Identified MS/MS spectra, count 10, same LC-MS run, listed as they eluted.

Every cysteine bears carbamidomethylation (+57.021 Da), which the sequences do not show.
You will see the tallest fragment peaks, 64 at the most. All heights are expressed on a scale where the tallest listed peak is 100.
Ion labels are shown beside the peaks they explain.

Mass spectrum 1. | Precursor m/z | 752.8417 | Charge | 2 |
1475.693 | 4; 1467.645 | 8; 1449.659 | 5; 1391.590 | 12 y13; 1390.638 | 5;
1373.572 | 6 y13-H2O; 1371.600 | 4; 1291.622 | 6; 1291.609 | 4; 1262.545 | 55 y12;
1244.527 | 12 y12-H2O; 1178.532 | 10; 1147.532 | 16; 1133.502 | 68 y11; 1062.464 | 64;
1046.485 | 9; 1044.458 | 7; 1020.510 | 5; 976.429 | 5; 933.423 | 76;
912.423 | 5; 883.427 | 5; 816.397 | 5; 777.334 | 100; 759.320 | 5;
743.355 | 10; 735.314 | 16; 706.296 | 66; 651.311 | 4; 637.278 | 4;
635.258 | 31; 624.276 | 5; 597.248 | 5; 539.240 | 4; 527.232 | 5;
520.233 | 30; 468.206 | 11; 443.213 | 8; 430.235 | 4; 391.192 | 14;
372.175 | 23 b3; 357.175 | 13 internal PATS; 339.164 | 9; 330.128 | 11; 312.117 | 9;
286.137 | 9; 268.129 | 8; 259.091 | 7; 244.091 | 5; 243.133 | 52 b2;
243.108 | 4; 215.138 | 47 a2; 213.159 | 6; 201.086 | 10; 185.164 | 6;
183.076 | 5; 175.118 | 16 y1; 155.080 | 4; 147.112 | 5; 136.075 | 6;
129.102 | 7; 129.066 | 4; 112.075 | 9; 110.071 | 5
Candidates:
  LEEEEEGSAPATSR: 90%
Stretches of unproven order: E4-S13

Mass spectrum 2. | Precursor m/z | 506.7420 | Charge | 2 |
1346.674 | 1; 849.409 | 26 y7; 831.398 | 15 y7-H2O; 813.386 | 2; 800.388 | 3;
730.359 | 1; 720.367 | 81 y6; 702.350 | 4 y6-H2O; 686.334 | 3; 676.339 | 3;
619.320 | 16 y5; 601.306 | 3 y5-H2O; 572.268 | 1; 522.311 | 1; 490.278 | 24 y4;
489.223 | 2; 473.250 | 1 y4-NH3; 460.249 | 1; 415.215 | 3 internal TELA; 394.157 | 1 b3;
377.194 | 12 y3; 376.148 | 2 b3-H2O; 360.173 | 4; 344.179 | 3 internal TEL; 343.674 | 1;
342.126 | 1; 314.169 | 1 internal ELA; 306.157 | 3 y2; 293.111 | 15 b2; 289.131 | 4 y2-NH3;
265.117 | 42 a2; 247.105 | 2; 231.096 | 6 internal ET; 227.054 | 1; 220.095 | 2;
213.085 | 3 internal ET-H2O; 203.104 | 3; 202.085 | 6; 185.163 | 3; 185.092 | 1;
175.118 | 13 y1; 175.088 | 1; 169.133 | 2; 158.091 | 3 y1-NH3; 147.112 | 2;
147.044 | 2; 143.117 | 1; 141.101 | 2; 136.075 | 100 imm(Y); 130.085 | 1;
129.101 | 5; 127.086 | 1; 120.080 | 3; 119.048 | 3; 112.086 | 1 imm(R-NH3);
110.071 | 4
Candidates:
  YETELAMR: 99%
Stretches of unproven order: none

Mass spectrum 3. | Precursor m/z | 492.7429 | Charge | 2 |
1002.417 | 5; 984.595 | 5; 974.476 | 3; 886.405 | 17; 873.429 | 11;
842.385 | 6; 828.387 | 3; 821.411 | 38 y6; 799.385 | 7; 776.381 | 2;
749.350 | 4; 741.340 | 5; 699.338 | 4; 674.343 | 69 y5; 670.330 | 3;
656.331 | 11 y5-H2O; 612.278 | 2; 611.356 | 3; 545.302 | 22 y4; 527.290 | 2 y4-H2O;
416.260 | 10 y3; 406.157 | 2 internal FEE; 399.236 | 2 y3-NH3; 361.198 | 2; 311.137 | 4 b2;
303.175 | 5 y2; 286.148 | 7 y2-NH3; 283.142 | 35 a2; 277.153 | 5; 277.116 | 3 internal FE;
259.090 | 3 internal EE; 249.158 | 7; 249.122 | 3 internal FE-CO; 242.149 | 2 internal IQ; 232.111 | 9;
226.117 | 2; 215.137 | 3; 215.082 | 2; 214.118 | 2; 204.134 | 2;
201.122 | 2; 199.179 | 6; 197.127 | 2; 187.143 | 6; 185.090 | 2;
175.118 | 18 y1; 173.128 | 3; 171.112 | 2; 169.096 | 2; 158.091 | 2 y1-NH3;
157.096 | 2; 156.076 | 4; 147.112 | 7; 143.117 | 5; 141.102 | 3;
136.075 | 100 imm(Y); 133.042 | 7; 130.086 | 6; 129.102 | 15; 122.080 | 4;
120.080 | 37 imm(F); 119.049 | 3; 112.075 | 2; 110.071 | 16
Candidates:
  YFEEIQR: 99%
Stretches of unproven order: none

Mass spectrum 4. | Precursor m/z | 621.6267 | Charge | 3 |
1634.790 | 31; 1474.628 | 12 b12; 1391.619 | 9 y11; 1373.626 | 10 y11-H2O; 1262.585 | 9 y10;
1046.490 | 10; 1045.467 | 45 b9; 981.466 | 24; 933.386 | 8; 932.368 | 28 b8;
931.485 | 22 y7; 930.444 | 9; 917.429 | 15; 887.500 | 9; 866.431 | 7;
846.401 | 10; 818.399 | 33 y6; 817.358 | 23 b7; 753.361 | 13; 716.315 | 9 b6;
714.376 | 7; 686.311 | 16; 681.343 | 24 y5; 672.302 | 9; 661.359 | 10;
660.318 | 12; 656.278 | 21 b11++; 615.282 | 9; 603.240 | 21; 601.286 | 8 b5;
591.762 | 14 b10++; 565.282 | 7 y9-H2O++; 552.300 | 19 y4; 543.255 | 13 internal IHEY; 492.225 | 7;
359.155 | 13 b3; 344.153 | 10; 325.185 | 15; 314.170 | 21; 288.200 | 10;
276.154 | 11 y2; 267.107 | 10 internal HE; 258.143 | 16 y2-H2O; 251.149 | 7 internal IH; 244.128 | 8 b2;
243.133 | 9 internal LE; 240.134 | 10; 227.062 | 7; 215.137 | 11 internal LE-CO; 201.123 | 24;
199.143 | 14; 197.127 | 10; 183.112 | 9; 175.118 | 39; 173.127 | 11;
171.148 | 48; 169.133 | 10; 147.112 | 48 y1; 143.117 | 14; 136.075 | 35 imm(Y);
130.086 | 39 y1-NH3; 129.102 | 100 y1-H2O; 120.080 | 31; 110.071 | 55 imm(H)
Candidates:
  KDDLEDTDIHEYLEK: 99%
Stretches of unproven order: K1-D2

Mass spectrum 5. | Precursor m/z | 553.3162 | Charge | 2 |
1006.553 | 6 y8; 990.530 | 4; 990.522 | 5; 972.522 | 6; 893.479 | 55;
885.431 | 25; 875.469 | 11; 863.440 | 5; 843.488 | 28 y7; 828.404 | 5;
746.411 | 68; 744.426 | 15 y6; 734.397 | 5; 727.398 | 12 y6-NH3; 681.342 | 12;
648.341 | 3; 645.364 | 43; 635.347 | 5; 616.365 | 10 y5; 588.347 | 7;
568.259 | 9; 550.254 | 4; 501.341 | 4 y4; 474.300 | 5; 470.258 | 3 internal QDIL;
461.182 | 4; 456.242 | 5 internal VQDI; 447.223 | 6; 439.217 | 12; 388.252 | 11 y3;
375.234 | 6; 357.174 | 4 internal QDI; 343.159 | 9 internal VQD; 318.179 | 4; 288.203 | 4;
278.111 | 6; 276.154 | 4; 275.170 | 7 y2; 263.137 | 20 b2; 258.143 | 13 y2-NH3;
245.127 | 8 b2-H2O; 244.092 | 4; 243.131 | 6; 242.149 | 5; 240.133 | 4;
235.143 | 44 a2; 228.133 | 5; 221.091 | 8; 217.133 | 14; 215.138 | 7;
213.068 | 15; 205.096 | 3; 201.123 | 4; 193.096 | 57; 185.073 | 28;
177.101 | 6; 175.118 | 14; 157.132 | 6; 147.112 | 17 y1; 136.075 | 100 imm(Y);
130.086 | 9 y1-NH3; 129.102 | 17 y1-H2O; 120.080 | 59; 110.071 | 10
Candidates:
  VYVQDILQK: 99%
Stretches of unproven order: none
Likely co-fragmented peptide: GYGFIEYEK, 2+, precursor 553.26. Ions: 221.091 is b2, 276.154 is y2, 278.111 is b3, 439.217 is y3, 568.259 is y4, 681.342 is y5, 828.404 is y6, 885.431 is y7

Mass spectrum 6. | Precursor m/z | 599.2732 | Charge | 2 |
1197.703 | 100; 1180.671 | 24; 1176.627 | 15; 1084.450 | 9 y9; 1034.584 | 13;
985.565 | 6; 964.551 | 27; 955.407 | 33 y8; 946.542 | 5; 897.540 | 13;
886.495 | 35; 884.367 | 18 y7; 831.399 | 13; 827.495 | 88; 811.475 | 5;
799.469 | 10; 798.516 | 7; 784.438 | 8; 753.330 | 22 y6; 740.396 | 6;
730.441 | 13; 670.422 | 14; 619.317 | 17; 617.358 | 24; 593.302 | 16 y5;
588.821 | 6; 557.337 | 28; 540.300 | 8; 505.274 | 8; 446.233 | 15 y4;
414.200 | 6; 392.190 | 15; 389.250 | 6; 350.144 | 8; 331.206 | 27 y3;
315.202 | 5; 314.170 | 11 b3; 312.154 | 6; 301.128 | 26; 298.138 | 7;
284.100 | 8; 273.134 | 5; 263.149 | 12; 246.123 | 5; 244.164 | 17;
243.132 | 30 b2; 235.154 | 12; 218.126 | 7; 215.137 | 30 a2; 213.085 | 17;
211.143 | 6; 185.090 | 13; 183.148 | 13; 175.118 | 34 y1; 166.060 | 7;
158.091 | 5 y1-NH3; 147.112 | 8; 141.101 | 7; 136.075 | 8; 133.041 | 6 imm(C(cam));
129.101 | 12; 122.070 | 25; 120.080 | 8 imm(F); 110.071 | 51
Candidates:
  LEAMCFDGVR: 99%
Stretches of unproven order: G8-V9

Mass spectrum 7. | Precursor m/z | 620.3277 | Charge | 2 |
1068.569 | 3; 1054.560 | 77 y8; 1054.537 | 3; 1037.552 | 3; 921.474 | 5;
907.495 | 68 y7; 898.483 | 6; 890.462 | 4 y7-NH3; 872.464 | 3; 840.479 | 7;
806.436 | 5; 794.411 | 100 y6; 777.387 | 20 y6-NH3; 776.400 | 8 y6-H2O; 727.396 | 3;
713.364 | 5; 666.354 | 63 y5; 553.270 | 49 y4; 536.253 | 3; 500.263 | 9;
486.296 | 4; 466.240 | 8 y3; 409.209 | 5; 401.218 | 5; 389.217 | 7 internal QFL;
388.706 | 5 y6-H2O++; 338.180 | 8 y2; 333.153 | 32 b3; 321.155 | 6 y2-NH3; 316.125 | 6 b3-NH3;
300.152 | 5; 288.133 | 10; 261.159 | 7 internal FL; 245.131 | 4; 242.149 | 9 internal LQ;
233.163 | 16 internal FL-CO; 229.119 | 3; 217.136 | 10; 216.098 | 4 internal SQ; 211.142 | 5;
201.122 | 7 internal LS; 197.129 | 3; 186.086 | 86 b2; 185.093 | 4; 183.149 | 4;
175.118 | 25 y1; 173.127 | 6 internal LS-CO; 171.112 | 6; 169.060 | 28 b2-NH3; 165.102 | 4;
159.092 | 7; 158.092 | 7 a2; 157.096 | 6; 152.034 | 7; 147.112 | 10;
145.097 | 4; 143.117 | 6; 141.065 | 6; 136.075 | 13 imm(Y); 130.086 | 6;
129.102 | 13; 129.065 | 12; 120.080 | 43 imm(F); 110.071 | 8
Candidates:
  GQFLQLSQYR: 99%
Stretches of unproven order: G1-Q2

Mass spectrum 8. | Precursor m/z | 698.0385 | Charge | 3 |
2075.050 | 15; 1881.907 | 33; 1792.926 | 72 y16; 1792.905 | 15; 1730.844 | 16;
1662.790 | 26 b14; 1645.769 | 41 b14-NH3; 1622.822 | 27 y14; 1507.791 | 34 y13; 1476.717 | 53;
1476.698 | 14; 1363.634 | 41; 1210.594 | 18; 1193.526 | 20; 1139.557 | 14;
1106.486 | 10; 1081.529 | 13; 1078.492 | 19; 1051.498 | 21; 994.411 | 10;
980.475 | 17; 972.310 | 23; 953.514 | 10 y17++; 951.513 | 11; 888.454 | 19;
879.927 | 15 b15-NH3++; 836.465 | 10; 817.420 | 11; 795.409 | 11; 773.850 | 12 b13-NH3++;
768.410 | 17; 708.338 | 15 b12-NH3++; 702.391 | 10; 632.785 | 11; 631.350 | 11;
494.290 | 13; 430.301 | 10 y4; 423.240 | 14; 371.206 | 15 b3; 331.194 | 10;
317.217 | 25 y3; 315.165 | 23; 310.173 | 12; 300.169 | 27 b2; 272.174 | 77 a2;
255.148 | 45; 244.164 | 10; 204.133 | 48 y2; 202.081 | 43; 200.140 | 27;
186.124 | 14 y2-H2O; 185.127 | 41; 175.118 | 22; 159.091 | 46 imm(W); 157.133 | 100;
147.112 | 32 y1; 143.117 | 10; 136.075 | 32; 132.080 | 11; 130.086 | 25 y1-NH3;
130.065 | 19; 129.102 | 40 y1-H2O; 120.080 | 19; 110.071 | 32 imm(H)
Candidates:
  WLAVDHENVRPDMVLLGK: 99%
Stretches of unproven order: H6-V14

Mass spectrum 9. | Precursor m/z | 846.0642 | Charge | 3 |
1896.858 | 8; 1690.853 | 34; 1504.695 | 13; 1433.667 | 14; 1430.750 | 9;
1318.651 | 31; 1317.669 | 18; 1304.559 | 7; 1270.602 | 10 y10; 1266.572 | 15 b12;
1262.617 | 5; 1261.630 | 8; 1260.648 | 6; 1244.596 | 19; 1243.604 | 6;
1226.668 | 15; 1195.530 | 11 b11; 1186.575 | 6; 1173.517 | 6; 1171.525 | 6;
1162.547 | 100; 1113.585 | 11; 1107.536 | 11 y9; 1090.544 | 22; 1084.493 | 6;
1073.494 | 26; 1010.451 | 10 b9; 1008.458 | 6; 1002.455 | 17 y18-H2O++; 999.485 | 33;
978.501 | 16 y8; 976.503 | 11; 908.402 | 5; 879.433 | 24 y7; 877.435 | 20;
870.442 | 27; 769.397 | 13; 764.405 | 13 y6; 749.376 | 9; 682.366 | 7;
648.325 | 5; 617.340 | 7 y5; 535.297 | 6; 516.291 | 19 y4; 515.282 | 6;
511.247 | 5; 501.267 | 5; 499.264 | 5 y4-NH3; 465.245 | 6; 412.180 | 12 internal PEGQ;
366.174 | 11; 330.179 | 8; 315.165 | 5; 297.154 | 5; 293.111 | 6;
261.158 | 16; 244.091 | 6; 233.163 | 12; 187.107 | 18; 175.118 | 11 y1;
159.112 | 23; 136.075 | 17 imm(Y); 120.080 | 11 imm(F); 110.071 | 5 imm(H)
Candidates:
  ITYHPDGPEGQAYEVDFTPPFR: 90%
Stretches of unproven order: I1-E9, G10-Q11, P19-F21
Likely co-fragmented peptide: LFIGGLNVQTSESGLR, 2+, precursor 845.96. Ions: 261.158 is b2, 648.325 is y6, 749.376 is y7, 877.435 is y8, 976.503 is y9, 1090.544 is y10, 1260.648 is y12, 1317.669 is y13, 1430.750 is y14

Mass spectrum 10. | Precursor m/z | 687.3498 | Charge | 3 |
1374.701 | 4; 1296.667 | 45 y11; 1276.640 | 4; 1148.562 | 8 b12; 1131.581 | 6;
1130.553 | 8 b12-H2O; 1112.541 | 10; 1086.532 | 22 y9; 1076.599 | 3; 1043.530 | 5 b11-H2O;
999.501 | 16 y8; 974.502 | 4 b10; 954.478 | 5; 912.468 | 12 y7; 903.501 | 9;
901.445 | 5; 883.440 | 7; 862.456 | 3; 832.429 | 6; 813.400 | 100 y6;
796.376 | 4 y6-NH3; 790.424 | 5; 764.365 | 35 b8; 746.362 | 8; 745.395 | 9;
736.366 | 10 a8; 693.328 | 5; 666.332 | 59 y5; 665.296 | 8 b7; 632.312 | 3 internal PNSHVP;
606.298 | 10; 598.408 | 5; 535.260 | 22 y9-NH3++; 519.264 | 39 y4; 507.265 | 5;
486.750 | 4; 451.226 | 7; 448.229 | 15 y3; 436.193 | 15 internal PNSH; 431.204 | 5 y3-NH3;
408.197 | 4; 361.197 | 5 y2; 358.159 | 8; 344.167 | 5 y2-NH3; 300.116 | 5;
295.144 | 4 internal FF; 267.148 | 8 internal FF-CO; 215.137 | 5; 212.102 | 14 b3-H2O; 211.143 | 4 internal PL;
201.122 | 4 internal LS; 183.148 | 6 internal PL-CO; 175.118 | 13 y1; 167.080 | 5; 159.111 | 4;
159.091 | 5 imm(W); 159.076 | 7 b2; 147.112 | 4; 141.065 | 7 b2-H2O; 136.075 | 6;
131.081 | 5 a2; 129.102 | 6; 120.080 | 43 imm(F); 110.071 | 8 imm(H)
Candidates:
  ASAPNSHVPLSSVFFASWR: 99%
Stretches of unproven order: A1-S2, A3-H7, P9-L10

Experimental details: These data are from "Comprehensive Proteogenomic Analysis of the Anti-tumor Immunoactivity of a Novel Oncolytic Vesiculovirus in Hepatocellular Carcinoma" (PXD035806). The sample material stems from Mus musculus. Conditions of this sample: extract: FFPE tissue, SDS lysis, FASP trypsin digestion. Peptides were produced with trypsin as the protease. Instrument of acquisition: Orbitrap Exploris 480.